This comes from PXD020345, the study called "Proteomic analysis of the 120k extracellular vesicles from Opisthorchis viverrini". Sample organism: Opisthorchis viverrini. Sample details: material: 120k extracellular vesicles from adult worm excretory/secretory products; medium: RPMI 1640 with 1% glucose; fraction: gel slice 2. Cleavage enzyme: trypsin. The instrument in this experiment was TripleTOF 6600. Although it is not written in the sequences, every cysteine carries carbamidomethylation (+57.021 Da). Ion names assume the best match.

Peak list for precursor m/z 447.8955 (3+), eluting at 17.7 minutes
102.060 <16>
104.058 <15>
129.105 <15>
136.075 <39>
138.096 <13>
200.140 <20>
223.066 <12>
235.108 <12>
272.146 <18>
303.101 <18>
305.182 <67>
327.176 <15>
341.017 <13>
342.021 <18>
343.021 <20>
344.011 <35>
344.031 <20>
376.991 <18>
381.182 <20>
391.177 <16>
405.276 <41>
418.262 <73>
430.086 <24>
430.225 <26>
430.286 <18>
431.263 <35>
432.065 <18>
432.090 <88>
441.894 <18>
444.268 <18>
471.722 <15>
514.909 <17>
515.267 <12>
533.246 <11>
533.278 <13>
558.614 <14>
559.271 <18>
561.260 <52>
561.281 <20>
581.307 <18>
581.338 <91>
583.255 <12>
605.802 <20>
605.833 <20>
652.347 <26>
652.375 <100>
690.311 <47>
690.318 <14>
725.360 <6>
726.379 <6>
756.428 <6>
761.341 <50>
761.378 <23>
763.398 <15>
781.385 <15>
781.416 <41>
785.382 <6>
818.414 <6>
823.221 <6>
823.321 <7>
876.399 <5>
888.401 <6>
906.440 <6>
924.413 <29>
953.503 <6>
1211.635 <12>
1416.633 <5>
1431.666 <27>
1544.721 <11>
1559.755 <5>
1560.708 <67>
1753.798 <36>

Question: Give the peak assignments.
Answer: Y immonium (136.075), y3 (305.182), b7²⁺ (381.182), y4 (418.262), precursor-H2O³⁺ (441.894), a5 (533.278), b5 (561.260), y5 (581.338), y6 (652.375), b6 (690.311), b7 (761.341), y7-H2O (763.398), y7 (781.416), b8 (924.413), y9 (953.503)

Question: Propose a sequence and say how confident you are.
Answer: MKETAEAYLGTK
Reliability: confident